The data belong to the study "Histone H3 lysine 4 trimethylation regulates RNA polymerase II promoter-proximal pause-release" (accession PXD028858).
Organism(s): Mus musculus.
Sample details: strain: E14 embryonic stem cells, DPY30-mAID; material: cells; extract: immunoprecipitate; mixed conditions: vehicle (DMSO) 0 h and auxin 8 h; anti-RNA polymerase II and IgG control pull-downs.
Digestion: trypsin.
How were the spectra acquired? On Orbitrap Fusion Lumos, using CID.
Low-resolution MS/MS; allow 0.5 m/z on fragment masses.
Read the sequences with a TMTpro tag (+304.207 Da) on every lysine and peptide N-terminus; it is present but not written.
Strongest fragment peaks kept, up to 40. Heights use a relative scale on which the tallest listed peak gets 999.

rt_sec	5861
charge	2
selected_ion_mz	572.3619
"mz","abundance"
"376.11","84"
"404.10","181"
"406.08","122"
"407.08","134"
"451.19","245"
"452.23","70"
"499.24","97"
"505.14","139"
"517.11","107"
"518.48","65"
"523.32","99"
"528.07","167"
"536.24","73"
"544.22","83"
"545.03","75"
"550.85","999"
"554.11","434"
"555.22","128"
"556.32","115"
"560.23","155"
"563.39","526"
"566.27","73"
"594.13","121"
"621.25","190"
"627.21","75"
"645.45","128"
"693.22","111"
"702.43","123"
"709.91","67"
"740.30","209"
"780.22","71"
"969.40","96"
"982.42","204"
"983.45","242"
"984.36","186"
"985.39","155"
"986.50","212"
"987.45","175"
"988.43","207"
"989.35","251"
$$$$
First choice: VIQGPVAR
P(correct): 0.98
Other candidates: none
Chemical formula: C45[13C]7H91N13[15N]2O13
Calculated mass: 1142.7096 Da
Mass error: -0.3 ppm
Matched intensity: 22%
Bond coverage: 5 of 7
Protein's organism: Mus musculus
Order taken from the database: P5-A7
What each peak is:
376.11	a1
404.10	b1
499.24	y5 or b2-H2O
517.11	b2
563.39	parent-H2O^2
645.45	b3
702.43	b4
740.30	y7
969.40	b7